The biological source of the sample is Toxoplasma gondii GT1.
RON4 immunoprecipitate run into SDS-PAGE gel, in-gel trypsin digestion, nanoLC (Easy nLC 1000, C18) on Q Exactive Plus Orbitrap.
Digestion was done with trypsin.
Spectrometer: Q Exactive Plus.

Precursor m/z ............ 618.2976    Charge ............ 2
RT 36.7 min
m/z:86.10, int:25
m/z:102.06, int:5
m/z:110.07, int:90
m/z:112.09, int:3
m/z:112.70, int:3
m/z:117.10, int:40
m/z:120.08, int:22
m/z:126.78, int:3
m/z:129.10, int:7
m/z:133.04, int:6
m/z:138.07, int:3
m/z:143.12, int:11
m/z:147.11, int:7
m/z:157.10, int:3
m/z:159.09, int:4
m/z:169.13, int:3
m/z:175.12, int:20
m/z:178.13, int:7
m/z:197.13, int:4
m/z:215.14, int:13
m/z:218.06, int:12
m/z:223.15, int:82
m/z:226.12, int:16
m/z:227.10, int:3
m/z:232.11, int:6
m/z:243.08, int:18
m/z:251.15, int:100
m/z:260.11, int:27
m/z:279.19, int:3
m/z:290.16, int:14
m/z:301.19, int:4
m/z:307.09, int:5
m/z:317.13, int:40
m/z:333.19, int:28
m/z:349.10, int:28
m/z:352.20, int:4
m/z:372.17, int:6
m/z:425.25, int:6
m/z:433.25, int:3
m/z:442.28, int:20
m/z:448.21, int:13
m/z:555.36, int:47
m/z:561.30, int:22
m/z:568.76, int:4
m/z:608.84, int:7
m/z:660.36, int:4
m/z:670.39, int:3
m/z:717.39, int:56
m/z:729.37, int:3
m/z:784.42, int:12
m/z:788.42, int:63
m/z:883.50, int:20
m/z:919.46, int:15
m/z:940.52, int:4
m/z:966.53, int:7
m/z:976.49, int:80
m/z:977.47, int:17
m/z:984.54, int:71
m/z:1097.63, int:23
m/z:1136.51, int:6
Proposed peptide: VC[+57.0215]GMAGVLDSAR [very strong]
Formula: C49H86N16O17S2 | Calculated monoisotopic mass: 1234.5798 Da | Precursor mass error: +0.7 ppm | Intensity explained: 38% | Bond coverage: 9 of 11 | Protein: L-lactate dehydrogenase (TGGT1_318430, S7UKG5) | Precursor neutral mass: 1234.581 Da | Residues whose order the peaks leave open: G6-V7, S10-A11
What each peak is:
175.12  y(1)+
333.19  y(3)+
448.21  y(4)+
561.30  y(5)+
717.39  y(7)+
788.42  y(8)+
919.46  y(9)+
976.49  y(10)+
1136.51  y(11)+
568.76  y(11)++
260.11  b(2)+
317.13  b(3)+
232.11  a(2)+
349.10  int. C[+57.0215]GM
86.10  imm. L/I
112.09  imm. R-NH3
133.04  imm. C(cam)
Probably mixed in: HLTVNDLPLGR/2 at m/z 617.85, with b(2)+ 251.15, b(3)+ 352.20, y(4)+ 442.28, y(5)+ 555.36, y(6)+ 670.39, y(9)+ 984.54, y(10)+ 1097.63